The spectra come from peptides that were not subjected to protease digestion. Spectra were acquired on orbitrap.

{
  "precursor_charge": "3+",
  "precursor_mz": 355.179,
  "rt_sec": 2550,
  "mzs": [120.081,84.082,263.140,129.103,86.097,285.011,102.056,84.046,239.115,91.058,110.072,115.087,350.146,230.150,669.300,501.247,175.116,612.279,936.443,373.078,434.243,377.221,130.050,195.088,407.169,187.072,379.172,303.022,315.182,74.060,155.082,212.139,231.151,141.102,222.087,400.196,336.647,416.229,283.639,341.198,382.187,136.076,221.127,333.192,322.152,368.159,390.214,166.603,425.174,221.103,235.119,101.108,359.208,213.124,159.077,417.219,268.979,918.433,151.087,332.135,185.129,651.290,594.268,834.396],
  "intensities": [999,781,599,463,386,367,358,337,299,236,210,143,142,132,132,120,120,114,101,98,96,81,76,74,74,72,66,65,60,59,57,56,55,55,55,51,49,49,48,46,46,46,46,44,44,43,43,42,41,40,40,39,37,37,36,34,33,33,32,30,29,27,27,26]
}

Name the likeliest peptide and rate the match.
KTFGETHPF (confidence 0.99)

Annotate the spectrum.
74.060: immonium T; 84.046: immonium E-H2O; 84.082: immonium K-NH3; 101.108: a1; 102.056: immonium E; 110.072: immonium H; 120.081: immonium F; 212.139: b2-H2O; 213.124: b2-NH3; 230.150: b2; 263.140: y2; 350.146: int ETH-H2O; 359.208: b3-H2O; 368.159: int ETH; 377.221: b3; 382.187: y3-H2O; 400.196: y3; 416.229: b4-H2O; 417.219: b4-NH3; 434.243: b4; 501.247: y4; 612.279: y5-H2O; 669.300: y6-H2O

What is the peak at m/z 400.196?
The signal at m/z 400.196 corresponds to y3, namely the last 3 residues (HPF), charge 1+.

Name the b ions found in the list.
b2, b3 and b4.

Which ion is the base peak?
At m/z 120.081: immonium F, corresponding to the immonium ion of phenylalanine.